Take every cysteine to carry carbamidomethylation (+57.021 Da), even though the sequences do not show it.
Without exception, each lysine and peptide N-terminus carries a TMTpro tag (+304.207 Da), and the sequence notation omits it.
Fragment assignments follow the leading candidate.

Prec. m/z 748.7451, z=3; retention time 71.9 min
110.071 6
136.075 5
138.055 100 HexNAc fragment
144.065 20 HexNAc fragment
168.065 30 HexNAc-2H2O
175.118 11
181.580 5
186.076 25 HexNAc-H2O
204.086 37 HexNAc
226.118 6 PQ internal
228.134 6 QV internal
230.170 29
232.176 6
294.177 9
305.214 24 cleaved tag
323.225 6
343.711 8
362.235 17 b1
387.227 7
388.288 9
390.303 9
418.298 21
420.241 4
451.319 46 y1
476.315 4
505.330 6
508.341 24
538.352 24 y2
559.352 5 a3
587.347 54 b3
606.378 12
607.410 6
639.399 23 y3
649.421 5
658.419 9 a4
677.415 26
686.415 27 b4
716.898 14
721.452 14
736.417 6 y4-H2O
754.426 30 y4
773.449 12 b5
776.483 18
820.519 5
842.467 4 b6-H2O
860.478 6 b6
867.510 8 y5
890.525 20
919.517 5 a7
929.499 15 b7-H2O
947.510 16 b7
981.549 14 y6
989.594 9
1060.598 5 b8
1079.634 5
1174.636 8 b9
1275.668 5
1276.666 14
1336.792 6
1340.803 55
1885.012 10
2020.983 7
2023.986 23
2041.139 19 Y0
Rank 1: GPQVSSSLNLDTSK with O-linked sugar of composition HexNAc1 (+203.079 Da) (unlocalised), very likely

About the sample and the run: Sample source (organism): Mus musculus. Sample conditions: material: chondrocytes; extract: total protein (unenriched); fraction: 04. The proteins had been digested by trypsin. What were the spectra measured on? Orbitrap Fusion Lumos.